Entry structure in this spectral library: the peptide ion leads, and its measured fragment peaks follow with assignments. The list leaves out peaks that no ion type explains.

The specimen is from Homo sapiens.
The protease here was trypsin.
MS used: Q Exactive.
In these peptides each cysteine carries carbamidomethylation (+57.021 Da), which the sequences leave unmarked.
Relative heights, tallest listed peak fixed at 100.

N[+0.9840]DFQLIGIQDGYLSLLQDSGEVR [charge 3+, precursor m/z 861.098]
120.081,66 [imm F] 136.075,71 [imm Y] 143.117,8 [internal IG-CO] 158.091,14 [y_1-NH3] 171.112,8 [internal IG] 173.128,13 [internal LS-CO] 175.119,25 [y_1] 201.123,18 [internal LS] 229.116,8 [internal EV] 231.060,7 [b_2]
242.149,19 [internal QL] 244.092,10 [internal QD] 274.186,23 [y_2] 276.134,15 [internal FQ] 378.127,8 [b_3] 460.251,9 [y_4] 506.185,17 [b_4] 547.282,51 [y_5] 602.246,17 [b_5-NH3] 619.270,41 [b_5]
662.309,56 [y_6] 704.363,10 [a_6] 732.351,35 [b_6] 773.340,16 [y_7-NH3] 789.374,10 [b_7] 790.367,100 [y_7] 884.458,10 [b_8-H2O] 902.462,12 [b_8] 903.451,98 [y_8] 1016.537,37 [y_9]
1086.552,10 [y_10-NH3] 1103.567,81 [y_10] 1202.570,12 [b_11] 1216.650,25 [y_11] 1365.637,9 [b_12] 1551.770,8 [y_14]
Conf.: 0.98